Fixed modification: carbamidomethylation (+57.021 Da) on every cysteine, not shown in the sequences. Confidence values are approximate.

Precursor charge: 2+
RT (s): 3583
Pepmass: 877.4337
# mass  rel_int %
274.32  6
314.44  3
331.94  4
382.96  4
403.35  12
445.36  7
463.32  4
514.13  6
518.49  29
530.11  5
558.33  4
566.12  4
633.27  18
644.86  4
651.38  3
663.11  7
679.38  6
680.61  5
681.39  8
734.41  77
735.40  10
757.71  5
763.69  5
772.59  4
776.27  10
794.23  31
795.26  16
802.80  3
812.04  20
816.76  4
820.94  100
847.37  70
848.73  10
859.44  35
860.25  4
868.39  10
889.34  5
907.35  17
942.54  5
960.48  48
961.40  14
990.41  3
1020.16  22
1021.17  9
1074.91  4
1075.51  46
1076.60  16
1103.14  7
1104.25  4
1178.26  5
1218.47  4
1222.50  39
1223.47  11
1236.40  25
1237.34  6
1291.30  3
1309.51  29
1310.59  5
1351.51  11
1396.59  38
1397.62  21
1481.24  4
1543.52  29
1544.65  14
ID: IPFSSFDILTDDEVR
Confidence: almost certain
Mods: none
Molecular formula: C79H120N18O27
Calculated monoisotopic mass: 1752.8570 Da
Share of listed intensity explained: 79%
Measured neutral mass: 1752.853 Da
Residues whose order the peaks leave open: V14-R15
Annotated peaks: y2 at 274.32 | y3 at 403.35 | y5 at 633.27 | y6 at 734.41 | y7 at 847.37 | y8 at 960.48 | y9 at 1075.51 | y10 at 1222.50 | y11 at 1309.51 | y12 at 1396.59 | y13 at 1543.52 | y13²⁺ at 772.59 | y14²⁺ at 820.94 | b4 at 445.36 | b6 at 679.38 | b7 at 794.23 | b8 at 907.35 | b11 at 1236.40 | b12 at 1351.51 | y8-H2O at 942.54 | y14-H2O²⁺ at 812.04 | b5-H2O at 514.13 | b7-H2O at 776.27 | b8-H2O at 889.34 | b11-H2O at 1218.47 | a6 at 651.38 | p-H2O²⁺ at 868.39 | y6 M+1 at 735.40 | b7 M+1 at 795.26 | y8 M+1 at 961.40 | y9 M+1 at 1076.60 | y10 M+1 at 1223.47 | b11 M+1 at 1237.34 | y11 M+1 at 1310.59 | y12 M+1 at 1397.62 | y13 M+1 at 1544.65

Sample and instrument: Taxonomy: Oryza sativa. Experimental condition: material: undifferentiated cultured cells; extract: tryptic digest; fraction: SCX flow-through. The protease here was trypsin. Fragmentation was carried out by CID, with LTQ Orbitrap as the instrument. Fragments were measured at unit resolution, so match them within 0.5 m/z.